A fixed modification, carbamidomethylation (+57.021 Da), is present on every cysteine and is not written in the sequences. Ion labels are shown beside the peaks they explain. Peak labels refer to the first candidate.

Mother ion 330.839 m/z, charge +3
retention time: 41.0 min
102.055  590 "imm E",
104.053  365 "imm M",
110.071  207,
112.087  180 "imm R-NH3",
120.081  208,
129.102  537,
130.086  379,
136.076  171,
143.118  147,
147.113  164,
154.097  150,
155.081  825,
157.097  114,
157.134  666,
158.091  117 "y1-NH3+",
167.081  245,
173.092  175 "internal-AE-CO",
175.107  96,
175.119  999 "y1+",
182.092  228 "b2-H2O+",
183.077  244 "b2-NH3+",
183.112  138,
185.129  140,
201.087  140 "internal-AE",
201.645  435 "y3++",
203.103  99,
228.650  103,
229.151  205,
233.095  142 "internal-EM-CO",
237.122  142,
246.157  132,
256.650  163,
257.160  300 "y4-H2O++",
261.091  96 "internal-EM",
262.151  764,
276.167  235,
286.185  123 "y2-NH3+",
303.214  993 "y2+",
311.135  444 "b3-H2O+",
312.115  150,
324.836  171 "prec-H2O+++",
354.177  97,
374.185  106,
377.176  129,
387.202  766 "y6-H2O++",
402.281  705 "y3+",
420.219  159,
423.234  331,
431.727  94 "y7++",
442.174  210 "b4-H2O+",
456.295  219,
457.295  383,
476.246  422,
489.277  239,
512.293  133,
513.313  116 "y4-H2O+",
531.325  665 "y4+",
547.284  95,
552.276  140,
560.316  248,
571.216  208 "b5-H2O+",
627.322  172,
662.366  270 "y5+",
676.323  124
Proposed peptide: QAEMEVKR [0.99]
PTMs: none | Calculated mass: 989.4964 Da | Share of listed intensity explained: 49% | Bonds covered: 6 of 7 | Source protein: UBX domain-containing protein 4 (UBXN4, Q92575) | Protein positions: 302-309 | Organism: Homo sapiens | Residues whose order the peaks leave open: A2-E3

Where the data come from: The specimen is from Homo sapiens. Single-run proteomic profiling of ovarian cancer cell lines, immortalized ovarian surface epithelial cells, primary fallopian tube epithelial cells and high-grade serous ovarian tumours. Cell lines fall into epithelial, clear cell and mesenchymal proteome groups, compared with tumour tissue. Recorded for this sample: material: cell line; strain: PEO1. Peptides were produced with trypsin as the protease. Tandem mass spectra were obtained by HCD.